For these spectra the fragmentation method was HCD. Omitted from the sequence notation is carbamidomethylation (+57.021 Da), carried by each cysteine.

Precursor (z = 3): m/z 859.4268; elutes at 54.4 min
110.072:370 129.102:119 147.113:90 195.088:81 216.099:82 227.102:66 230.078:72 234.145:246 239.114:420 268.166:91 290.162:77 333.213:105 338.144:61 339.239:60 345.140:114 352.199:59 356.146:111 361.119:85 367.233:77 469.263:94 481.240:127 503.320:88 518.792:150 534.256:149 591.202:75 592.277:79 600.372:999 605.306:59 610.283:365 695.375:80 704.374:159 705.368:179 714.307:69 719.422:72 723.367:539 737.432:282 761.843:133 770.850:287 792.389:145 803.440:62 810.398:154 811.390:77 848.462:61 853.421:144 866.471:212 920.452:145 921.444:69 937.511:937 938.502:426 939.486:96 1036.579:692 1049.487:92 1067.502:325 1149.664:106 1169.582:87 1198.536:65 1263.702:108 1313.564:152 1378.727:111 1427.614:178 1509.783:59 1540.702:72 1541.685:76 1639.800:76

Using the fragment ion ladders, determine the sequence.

The neutral mass of the precursor (m/z 859.4268, 3+) is 2575.259 Da.

Take water plus a proton (19.018) as the start and read the y series from the C-terminus:
y1 147.113: +128.095 = K
y2 234.145: +87.032 = S
y3 333.213: +99.068 = V
y5 503.320: +170.107 = a mass that would fit A + V, or G + L/I
y6 600.372: +97.052 = P
y7 737.432: +137.060 = H
y8 866.471: +129.039 = E
y9 937.511: +71.040 = A
y10 1036.579: +99.068 = V
y11 1149.664: +113.085 = L/I
y12 1263.702: +114.038 = N
y13 1378.727: +115.025 = D
y14 1509.783: +131.056 = M
Remaining mass between the last y ion and MH+: 1066.48 = residues left unassigned

From a start of one proton (1.007), the b ions read from the N-terminal end:
b2 239.114: +238.107 = a mass that would fit H + T
b3 352.199: +113.085 = L/I
b4 481.240: +129.041 = E
b5 610.283: +129.043 = E
b6 723.367: +113.084 = L/I
b7 810.398: +87.031 = S
b9 1067.502: +257.104 = a mass that would fit A + W, or E + Q
b10 1198.536: +131.034 = M
b11 1313.564: +115.028 = D
b12 1427.614: +114.050 = N
b13 1540.702: +113.088 = L/I

Combined: <238.107>LEELS<257.104>MDNLVAEHP<170.107>VSK. These steps give only the mass of each gap. Any L could be I.

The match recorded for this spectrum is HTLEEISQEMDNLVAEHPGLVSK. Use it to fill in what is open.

238.107 Da is HT, whose residues add up to 238.107.
257.104 Da is QE, whose residues add up to 257.101.
170.107 Da is GL, whose residues add up to 170.106.
Whole peptide: calculated 2575.259 Da, measured 2575.259.

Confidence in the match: very strong
Assigned peaks: imm. H at 110.072, y1-H2O at 129.102, y1 at 147.113, SQ internal at 216.099, DN internal at 230.078, y2 at 234.145, b2 at 239.114, PGL internal at 268.166, y3 at 333.213, AEH internal at 338.144, SQE internal at 345.140, b3 at 352.199, MDN internal at 361.119, PGLV internal at 367.233, y9^2 at 469.263, b4 at 481.240, y5 at 503.320, y10^2 at 518.792, b9^2 at 534.256, b5-H2O at 592.277, y6 at 600.372, b5 at 610.283, a6 at 695.375, b12^2 at 714.307, y7-H2O at 719.422, b6 at 723.367, y7 at 737.432, b13-H2O^2 at 761.843, b13^2 at 770.850, b7-H2O at 792.389, b7 at 810.398, y8-H2O at 848.462, precursor-H2O^3 at 853.421, y8 at 866.471, b8-H2O at 920.452, y9 at 937.511, y10 at 1036.579, b9-H2O at 1049.487, b9 at 1067.502, y11 at 1149.664, y21^2 at 1169.582, b10 at 1198.536, y12 at 1263.702, b11 at 1313.564, y13 at 1378.727, b12 at 1427.614, y14 at 1509.783, b13 at 1540.702